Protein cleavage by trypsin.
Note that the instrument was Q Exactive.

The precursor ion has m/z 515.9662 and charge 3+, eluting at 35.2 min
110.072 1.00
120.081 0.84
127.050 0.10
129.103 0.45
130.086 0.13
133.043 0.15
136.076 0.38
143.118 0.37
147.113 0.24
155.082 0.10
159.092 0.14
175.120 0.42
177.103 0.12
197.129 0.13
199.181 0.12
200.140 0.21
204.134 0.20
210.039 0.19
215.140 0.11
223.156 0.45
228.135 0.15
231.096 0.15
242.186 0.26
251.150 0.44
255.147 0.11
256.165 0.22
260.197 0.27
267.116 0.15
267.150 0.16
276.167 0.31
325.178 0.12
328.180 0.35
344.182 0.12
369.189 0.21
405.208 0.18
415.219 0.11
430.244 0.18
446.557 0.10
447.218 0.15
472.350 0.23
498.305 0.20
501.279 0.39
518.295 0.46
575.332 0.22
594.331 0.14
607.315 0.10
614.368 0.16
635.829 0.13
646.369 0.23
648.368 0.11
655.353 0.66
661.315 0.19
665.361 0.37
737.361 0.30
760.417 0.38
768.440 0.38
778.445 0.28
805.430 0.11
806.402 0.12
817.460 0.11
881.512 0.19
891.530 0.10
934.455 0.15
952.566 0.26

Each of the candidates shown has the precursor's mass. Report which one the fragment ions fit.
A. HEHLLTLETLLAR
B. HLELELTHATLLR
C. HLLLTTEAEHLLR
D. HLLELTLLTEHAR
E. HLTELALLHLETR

Best fit: E
Matched fragment ions of the b and y series: 2 for A, 3 for B, 3 for C, 3 for D and 15 for E.

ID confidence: 99%
Fragment annotation: 110.072: immonium H | 175.120: y1 | 223.156: a2 | 251.150: b2 | 276.167: y2 | 328.180: y5++ | 344.182: int LTE | 405.208: y3 | 415.219: int TELA | 518.295: y4 | 594.331: b5 | 648.368: y11++ | 655.353: y5 | 665.361: b6 | 768.440: y6 | 778.445: b7 | 881.512: y7 | 891.530: b8 | 952.566: y8